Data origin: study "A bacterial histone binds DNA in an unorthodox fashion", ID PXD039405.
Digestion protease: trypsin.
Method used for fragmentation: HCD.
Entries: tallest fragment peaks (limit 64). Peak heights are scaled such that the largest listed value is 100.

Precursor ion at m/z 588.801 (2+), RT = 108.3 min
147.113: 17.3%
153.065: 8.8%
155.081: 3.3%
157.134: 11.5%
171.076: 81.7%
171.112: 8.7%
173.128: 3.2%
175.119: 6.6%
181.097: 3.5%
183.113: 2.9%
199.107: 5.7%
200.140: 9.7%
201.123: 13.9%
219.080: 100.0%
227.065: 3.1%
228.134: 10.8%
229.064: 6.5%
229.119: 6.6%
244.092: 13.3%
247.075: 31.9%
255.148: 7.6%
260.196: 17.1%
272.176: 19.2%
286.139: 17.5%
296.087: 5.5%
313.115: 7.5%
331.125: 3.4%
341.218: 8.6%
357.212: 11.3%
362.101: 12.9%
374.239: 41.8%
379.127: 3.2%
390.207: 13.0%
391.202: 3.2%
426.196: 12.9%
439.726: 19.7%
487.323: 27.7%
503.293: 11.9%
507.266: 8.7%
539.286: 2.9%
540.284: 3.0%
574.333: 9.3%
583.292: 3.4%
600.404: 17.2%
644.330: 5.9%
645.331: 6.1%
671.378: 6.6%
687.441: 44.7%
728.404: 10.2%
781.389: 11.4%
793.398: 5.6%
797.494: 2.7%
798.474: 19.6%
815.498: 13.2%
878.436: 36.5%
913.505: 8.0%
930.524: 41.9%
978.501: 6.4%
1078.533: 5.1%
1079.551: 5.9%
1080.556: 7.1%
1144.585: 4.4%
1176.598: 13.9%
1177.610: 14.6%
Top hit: DMDQSLINLK [confident, 99%]
Formula: C49H85N13O18S
Backbone bonds with an ion: 8 of 9
Source protein: Polyketide cyclase (B9G79_01320, A0A1Z3N4I7)
Taxon: Bdellovibrio bacteriovorus
Precursor neutral mass: 1175.587 Da
Peak identities: y1 at 147.11; y2 at 260.20; y3 at 374.24; y4 at 487.32; y5 at 600.40; y6 at 687.44; y7 at 815.50; y8 at 930.52; b2 at 247.08; b3 at 362.10; y3-NH3 at 357.21; y7-H2O at 797.49; y7-NH3 at 798.47; y8-NH3 at 913.51; b2-H2O at 229.06; a2 at 219.08; precursor at 1176.60; SL-CO internal at 173.13; SL-H2O internal at 183.11; IN-CO internal at 200.14; SL internal at 201.12; IN internal at 228.13; DQ internal at 244.09; DQS-H2O internal at 313.12; DQS internal at 331.13; LIN internal at 341.22; precursor iso1 at 1177.61